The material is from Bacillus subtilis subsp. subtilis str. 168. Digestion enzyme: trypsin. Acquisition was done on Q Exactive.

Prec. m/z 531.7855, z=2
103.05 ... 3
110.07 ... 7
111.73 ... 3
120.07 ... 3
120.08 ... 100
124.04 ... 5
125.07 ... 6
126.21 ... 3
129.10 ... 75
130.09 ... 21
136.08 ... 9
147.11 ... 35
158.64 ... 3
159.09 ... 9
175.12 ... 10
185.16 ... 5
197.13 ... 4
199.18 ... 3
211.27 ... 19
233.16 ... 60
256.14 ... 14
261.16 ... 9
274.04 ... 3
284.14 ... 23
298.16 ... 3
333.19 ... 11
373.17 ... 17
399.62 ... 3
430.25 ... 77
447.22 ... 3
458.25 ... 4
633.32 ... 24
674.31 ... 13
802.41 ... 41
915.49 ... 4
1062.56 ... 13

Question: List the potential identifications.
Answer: FLKEDPWK
Certainty: secure
Runners-up: -

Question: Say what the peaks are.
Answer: 120.08 (imm. F); 129.10 (y1-H2O); 130.09 (y1-NH3); 147.11 (y1); 159.09 (imm. W); 233.16 (a2); 256.14 (internal-PW-CO); 261.16 (b2); 284.14 (internal-PW); 333.19 (y2); 373.17 (internal-KED); 430.25 (y3); 458.25 (y7++); 633.32 (b5); 674.31 (y5); 802.41 (y6); 915.49 (y7); 1062.56 (precursor)

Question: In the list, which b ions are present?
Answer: b2 and b5.

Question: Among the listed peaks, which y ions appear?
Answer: y1, y2, y3, y5, y6 and y7.

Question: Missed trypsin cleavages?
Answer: 1, located after K3.